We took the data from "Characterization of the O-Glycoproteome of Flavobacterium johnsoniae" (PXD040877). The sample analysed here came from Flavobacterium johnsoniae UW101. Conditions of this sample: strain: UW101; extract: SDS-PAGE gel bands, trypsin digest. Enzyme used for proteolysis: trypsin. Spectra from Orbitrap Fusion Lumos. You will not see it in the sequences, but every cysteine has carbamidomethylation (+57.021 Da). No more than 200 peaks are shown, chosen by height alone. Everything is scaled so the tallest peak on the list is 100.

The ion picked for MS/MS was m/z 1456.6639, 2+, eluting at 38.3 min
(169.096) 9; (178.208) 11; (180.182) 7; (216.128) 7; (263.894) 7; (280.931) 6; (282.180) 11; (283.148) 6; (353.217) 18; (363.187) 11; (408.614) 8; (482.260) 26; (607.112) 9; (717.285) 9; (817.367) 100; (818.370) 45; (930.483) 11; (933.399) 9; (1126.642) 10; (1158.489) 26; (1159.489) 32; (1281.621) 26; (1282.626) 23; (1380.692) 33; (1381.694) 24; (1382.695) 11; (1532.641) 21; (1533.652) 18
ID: [Delta:H(2)C(2)]-AAIAELQSHGYNVPNYPEDPQNDSEK (confidence 40%)
Ion assignments:
y7	817.37
y7 isotope	818.37
b13	1380.69
y20^2+	1159.49
b5	482.26
y10	1158.49
b12	1281.62
b13 isotope	1381.69
b12 isotope	1282.63
y13	1532.64
y13 isotope	1533.65
b4	353.22
y3	363.19
b3	282.18
b13 2nd isotope	1382.70
b2	169.10